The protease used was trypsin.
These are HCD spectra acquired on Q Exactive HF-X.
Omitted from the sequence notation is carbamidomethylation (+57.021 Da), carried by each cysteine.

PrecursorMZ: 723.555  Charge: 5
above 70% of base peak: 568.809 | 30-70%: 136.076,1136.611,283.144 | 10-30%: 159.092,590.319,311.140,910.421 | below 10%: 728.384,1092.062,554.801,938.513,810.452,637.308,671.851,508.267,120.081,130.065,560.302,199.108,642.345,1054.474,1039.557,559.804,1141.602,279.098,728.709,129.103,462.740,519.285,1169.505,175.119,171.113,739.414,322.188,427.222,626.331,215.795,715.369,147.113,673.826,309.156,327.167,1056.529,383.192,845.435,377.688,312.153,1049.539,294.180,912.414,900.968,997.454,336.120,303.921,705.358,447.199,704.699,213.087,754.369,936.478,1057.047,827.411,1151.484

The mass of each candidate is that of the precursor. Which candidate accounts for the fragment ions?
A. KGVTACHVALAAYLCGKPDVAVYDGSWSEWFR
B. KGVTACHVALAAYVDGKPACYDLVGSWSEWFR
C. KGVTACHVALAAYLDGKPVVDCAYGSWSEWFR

KGVTACHVALAAYLCGKPDVAVYDGSWSEWFR, candidate A.

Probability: 99%
Assignments: y1 175.119, y2 322.188, y3 508.267, y4 637.308, y6 910.421, y7 997.454, y8 1054.474, y9 1169.505, b6(2+) 309.156, b7 754.369, b7(2+) 377.688, b8(2+) 427.222, b9(2+) 462.740, b10(2+) 519.285, b11(2+) 554.801, b12(2+) 590.319, b13(2+) 671.851, b17(2+) 900.968, b20(2+) 1056.529, b20(3+) 704.699, b21(2+) 1092.062, b22(2+) 1141.602, y6-NH3(2+) 447.199, y9-H2O 1151.484, int(VA) 171.113, int(PD) 213.087, int(YD) 279.098, int(PDV) 312.153, int(YDG) 336.120, int(PDVA) 383.192, immonium F 120.081, immonium Y 136.076, immonium W 159.092